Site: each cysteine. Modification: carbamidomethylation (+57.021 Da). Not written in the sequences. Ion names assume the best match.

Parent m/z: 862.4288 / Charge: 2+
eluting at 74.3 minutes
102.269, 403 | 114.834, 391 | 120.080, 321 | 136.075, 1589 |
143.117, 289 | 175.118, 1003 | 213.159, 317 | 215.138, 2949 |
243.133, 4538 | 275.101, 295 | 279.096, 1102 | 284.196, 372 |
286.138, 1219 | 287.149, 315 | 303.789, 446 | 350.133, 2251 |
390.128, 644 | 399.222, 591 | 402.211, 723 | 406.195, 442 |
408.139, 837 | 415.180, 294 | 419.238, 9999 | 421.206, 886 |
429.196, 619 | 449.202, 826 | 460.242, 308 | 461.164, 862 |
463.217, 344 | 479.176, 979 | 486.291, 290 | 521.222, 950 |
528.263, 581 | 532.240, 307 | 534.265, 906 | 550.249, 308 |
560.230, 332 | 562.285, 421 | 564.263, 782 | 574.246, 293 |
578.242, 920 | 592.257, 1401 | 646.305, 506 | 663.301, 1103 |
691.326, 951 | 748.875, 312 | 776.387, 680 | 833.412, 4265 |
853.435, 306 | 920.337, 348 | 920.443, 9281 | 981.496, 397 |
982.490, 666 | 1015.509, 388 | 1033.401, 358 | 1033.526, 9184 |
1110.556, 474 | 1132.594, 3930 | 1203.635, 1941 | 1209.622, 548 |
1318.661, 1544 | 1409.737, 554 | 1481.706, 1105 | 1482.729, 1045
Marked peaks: [(120.080, "imm(F)"), (136.075, "imm(Y)"), (175.118, "y1"), (213.159, "VI internal"), (215.138, "a2"), (243.133, "b2"), (279.096, "YD internal"), (284.196, "AVI internal"), (286.138, "DAV internal"), (350.133, "YDA internal"), (390.128, "EYD-H2O internal"), (399.222, "DAVI internal"), (402.211, "y3-NH3"), (406.195, "b3"), (408.139, "EYD internal"), (415.180, "GIED internal"), (419.238, "y3"), (449.202, "YDAV internal"), (479.176, "EYDA internal"), (521.222, "b4"), (534.265, "y4"), (564.263, "a5"), (574.246, "b5-H2O"), (592.257, "b5"), (663.301, "y5"), (691.326, "b6"), (776.387, "y6"), (833.412, "y7"), (920.443, "y8"), (1015.509, "y9-H2O"), (1033.526, "y9"), (1132.594, "y10"), (1203.635, "y11"), (1318.661, "y12")]
Interpretation: LEYDAVISGIEDPFR - very high, 99%
Modifications: none
Elemental formula: C78H118N18O26
Calculated mass: 1722.8465 Da
Measured neutral mass: 1722.843 Da

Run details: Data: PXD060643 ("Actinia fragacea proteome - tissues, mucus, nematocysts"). Taxon: Actinia fragacea. Enzyme: trypsin. The mass spectrometer used was Q Exactive HF, with HCD as the fragmentation method.